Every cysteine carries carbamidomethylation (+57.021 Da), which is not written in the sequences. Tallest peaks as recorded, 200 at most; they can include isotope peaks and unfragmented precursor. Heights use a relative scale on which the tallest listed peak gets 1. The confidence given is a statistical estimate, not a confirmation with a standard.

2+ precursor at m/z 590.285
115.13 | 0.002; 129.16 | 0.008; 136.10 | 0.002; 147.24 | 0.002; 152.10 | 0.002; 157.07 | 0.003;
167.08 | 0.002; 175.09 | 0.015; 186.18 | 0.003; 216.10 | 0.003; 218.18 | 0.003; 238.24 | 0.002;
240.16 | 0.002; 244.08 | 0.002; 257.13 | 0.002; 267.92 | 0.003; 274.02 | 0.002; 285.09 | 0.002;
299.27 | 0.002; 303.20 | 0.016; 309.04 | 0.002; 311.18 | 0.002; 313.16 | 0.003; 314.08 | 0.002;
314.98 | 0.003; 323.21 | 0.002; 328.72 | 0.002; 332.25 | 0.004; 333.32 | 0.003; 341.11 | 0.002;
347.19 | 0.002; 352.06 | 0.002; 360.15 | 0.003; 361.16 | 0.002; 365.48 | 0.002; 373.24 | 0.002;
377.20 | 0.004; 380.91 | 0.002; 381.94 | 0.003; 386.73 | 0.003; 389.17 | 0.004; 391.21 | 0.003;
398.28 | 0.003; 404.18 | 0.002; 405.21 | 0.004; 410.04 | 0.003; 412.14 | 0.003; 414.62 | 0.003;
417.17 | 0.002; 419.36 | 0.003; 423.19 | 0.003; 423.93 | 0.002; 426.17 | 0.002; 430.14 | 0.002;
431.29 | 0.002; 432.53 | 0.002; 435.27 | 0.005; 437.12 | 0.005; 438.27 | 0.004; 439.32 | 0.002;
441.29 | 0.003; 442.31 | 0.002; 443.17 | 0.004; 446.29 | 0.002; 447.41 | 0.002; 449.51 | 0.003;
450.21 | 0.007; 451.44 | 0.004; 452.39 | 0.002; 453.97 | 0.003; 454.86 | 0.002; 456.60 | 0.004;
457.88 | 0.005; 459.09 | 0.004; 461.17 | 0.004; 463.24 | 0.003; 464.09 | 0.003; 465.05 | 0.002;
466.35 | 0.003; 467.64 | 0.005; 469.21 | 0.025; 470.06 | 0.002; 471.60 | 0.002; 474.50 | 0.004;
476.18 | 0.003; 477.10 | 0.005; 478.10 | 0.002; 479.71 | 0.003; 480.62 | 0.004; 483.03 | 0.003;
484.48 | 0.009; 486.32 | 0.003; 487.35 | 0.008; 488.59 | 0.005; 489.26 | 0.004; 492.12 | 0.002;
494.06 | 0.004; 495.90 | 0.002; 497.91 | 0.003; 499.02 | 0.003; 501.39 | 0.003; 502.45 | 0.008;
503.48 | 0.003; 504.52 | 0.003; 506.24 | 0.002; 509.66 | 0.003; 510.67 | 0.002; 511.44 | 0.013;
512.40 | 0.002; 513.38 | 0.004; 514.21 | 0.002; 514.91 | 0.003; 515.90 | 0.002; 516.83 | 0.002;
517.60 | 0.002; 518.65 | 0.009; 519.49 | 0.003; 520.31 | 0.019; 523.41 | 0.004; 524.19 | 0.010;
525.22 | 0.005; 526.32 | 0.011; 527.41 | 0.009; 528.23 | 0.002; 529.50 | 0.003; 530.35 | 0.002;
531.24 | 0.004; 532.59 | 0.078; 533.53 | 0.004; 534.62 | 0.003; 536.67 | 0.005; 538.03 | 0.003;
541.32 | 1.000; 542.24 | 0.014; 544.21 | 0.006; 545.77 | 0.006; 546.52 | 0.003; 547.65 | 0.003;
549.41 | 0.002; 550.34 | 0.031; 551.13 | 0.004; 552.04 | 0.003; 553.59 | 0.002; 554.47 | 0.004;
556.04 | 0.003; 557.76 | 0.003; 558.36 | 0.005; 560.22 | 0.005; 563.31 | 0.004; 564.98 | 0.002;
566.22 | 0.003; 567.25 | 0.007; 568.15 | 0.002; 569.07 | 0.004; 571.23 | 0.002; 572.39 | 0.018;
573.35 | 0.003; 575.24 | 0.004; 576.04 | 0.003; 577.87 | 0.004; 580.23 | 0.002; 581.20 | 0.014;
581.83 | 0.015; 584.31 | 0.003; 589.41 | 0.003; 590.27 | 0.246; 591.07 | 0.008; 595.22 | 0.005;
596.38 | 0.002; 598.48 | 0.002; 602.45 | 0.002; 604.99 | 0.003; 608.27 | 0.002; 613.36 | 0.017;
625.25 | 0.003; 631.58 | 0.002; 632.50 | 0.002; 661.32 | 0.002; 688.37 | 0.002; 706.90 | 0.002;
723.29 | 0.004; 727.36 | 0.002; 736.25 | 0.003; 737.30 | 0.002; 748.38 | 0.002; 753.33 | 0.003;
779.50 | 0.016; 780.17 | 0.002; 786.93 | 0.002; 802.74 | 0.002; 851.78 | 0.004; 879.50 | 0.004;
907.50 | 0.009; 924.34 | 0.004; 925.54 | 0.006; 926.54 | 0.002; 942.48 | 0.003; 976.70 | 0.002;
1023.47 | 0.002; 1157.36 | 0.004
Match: not identified

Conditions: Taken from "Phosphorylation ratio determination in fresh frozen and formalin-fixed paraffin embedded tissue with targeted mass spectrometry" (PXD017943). The sample comes from Homo sapiens. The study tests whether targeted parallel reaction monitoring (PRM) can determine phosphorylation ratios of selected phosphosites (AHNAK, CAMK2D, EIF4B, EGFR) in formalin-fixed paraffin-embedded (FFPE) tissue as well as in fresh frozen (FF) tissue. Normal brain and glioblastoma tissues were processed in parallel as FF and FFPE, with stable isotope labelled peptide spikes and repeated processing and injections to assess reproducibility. Sample conditions: material: formalin-fixed paraffin-embedded brain tissue; clinical group: glioblastoma multiforme. The instrument in this experiment was Orbitrap Fusion Lumos. Low-resolution MS/MS; allow 0.5 m/z on fragment masses.